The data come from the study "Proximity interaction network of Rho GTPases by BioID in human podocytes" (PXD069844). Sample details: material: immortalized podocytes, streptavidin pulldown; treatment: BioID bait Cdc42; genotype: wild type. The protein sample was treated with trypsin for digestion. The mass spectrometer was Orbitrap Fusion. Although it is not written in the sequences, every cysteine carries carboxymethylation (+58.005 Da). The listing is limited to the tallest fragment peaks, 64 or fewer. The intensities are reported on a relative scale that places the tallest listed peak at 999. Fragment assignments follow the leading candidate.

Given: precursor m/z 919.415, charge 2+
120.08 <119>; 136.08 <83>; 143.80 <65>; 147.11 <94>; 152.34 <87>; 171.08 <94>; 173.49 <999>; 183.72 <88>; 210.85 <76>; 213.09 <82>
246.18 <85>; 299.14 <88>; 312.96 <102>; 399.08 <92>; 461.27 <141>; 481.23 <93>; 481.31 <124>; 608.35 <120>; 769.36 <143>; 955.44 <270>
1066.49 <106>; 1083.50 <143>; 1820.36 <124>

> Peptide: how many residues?
It contains 17 residues.

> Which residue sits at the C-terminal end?
Lysine, written K.

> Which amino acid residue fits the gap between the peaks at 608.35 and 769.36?
Subtraction gives 161.01, which matches the residue mass of cysteine (C) with carboxymethylation (161.01).

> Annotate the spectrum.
[(147.11, "y1"), (246.18, "y2"), (461.27, "y4"), (608.35, "y5"), (769.36, "y6"), (955.44, "y7"), (1083.50, "y8"), (171.08, "b2"), (299.14, "b4"), (1066.49, "y8-NH3"), (120.08, "Imm-F")]

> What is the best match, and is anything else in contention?
[+42.0106]-AGAGGGNDIQWCFSQVK (99%)